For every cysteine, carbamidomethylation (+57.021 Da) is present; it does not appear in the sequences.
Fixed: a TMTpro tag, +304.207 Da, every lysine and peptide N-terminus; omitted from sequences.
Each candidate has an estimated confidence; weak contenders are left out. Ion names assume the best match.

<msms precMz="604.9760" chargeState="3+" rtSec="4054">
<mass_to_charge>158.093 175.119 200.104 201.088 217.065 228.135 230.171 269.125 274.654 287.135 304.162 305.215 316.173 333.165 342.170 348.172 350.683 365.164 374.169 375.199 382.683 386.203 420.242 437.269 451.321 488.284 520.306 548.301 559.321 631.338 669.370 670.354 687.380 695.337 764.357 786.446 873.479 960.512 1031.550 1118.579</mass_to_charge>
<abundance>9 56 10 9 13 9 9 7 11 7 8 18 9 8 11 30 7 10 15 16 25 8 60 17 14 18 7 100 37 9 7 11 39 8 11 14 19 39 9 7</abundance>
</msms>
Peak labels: y1 +R (175.119) | y2 +E (304.162) | y3 +A (375.199) | y4 +L (488.284) | y5 +A (559.321) | y6 +Q (687.380) | y7 +V (786.446) | y8 +S (873.479) | y9 +S (960.512) | y10 +A (1031.550) | y11 +S (1118.579) | b1 +D (420.242) | b2 +Q (548.301) | b3 +M[Oxidation] (695.337) | y1-NH3 (158.093) | y2-NH3 (287.135) | y6-H2O (669.370) | y6-NH3 (670.354) | b3-CH4SO (631.338) | b4-H2O (764.357) | a2 (520.306) | int. QA (200.104) | int. AE (201.088) | int. VQ (228.135) | int. SVQA (386.203) | tag ion (305.215)
Potential peptides:
1) DQM[Oxidation]SASSVQALAER - 99%
Molecular formula: C67[13C]7H126N20[15N]2O28S
Calculated mass: 1811.9008 Da
Mass error: +2.9 ppm
Matched intensity: 74%
Cleavages seen: 13 of 13
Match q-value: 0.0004
Stretches of unproven order: none

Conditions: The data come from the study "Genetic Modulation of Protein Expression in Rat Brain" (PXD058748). The sample comes from Rattus norvegicus. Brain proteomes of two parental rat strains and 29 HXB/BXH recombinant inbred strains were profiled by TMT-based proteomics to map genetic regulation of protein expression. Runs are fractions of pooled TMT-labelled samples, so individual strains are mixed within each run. Proteins were cut into peptides with trypsin. Spectra from Orbitrap Fusion, fragmentation method HCD.